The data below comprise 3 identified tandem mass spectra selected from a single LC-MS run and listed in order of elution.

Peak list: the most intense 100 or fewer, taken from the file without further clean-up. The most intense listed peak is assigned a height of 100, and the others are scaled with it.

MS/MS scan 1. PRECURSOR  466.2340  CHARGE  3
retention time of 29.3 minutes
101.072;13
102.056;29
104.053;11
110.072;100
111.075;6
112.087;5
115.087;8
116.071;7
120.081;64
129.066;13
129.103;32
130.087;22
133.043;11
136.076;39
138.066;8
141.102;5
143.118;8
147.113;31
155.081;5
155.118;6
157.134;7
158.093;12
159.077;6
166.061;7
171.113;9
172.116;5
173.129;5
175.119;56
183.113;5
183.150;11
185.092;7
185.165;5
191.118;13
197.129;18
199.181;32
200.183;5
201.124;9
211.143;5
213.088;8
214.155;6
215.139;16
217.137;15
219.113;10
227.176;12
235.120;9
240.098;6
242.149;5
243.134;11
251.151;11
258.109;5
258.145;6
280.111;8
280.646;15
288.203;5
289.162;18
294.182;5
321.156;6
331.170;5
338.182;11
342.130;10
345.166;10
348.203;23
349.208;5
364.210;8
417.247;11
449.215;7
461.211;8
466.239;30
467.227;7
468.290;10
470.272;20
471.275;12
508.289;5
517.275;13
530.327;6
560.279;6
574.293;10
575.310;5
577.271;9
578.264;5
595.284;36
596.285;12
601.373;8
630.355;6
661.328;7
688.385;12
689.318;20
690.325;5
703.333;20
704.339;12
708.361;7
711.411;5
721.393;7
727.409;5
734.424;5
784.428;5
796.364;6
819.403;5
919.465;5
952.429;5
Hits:
* PLHPDEIEQYR (confidence 99%)
Chemical formula: C62H93N17O20
Backbone bonds with an ion: 8 of 10
Identified fragments: 110.072 is imm H; 175.119 is y1; 136.076 is imm Y; 595.284 is y4; 102.056 is imm E; 348.203 is b3; 689.318 is b6; 280.646 is b5^2+; 101.072 is imm Q; 596.285 is y4 isotope; 158.093 is y1-NH3; 338.182 is y2; 183.150 is a2; 345.166 is b6^2+; 342.130 is internal-PDE; 577.271 is y4-H2O; 449.215 is y3-NH3; 708.361 is y5; 661.328 is a6; 321.156 is y2-NH3; 111.075 is imm H isotope; 560.279 is b5; 690.325 is b6 isotope; 819.403 is y6-H2O; 349.208 is b3 isotope; 578.264 is y4-NH3; 112.087 is imm R-NH3; 952.429 is y7; 211.143 is b2

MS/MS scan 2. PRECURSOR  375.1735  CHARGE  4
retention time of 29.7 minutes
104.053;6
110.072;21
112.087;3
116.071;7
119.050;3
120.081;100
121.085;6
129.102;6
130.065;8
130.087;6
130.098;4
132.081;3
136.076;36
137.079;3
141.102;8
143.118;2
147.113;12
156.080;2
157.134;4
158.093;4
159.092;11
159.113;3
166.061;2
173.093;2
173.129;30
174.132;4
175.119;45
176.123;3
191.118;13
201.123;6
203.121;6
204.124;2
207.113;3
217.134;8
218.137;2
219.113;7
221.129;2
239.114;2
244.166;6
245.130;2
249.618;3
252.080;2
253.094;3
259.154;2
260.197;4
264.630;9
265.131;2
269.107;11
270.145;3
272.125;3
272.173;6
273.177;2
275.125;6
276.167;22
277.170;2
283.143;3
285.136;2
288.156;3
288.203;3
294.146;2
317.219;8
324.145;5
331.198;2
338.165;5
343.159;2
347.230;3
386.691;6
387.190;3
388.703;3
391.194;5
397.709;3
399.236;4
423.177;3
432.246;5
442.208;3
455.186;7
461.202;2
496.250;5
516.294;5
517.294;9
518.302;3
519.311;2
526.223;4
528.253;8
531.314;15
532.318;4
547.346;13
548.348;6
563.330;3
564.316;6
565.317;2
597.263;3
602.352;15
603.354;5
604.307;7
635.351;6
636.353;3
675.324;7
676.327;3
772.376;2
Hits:
* MHWAAEPFHDTR (confidence 99%)
Chemical formula: C67H92N20O18S
Backbone bonds with an ion: 10 of 11
Identified fragments: 120.081 is imm F; 175.119 is y1; 276.167 is y2; 110.072 is imm H; 159.092 is imm W; 269.107 is b2; 264.630 is y4^2+; 217.134 is internal-PF-CO; 528.253 is y4; 675.324 is y5; 455.186 is b3; 104.053 is imm M; 121.085 is imm F isotope; 386.691 is y6^2+; 324.145 is internal-HW; 391.194 is y3; 338.165 is y5^2+; 158.093 is y1-NH3; 526.223 is b4; 272.125 is internal-AAE; 442.208 is y7-H2O^2+; 253.094 is internal-HD; 176.123 is y1 isotope; 597.263 is b5; 387.190 is y6^2+ isotope; 676.327 is y5 isotope; 112.087 is imm R-NH3; 277.170 is y2 isotope; 285.136 is internal-FH; 772.376 is y6; 245.130 is internal-PF; 218.137 is internal-PF-CO isotope; 265.131 is y4^2+ isotope

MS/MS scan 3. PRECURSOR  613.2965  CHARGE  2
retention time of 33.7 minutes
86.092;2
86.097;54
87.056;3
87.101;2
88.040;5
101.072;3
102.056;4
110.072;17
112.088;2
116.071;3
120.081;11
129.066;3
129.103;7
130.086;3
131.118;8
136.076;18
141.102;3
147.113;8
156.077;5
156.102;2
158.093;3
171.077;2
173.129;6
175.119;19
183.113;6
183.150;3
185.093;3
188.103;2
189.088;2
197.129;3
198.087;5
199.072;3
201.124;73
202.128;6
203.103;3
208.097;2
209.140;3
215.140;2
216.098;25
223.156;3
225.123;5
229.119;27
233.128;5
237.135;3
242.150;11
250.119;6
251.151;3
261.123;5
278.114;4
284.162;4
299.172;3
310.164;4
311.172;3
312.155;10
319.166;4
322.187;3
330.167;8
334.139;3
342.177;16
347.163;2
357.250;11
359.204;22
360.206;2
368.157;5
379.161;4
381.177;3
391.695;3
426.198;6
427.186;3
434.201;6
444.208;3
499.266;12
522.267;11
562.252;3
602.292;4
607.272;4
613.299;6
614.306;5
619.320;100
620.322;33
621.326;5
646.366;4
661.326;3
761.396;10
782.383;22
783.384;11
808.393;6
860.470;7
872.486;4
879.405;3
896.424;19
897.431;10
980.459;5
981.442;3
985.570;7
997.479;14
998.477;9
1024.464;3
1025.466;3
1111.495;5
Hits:
* DLTNYPYPSR (confidence 99%)
Chemical formula: C55H80N14O18
Backbone bonds with an ion: 7 of 9
Identified fragments: 619.320 is y5; 201.124 is a2; 86.097 is imm L/I; 620.322 is y5 isotope; 229.119 is b2; 216.098 is internal-TN; 782.383 is y6; 359.204 is y3; 896.424 is y7; 175.119 is y1; 136.076 is imm Y; 342.177 is y3-NH3; 997.479 is y8; 522.267 is y4; 783.384 is y6 isotope; 897.431 is y7 isotope; 312.155 is b3-H2O; 998.477 is y8 isotope; 330.167 is b3; 202.128 is a2 isotope; 426.198 is b4-H2O; 613.299 is prec^2+; 250.119 is internal-NY-CO; 88.040 is a1; 198.087 is internal-TN-H2O; 233.128 is internal-YP-CO; 261.123 is internal-YP; 621.326 is y5 2nd isotope; 607.272 is b5; 278.114 is internal-NY; 310.164 is y5^2+; 602.292 is y5-NH3; 379.161 is internal-TNY; 197.129 is internal-LT-H2O; 391.695 is y6^2+; 427.186 is b4-NH3; 87.056 is imm N; 158.093 is y1-NH3; 185.093 is internal-PS; 444.208 is b4; 879.405 is y7-NH3; 188.103 is internal-TN-CO; 215.140 is internal-LT; 360.206 is y3 isotope; 112.088 is imm R-NH3; 87.101 is imm L/I isotope

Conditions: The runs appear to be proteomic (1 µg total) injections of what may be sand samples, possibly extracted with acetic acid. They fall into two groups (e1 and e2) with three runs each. Proteolysis was carried out with trypsin. How were the ions fragmented? By HCD.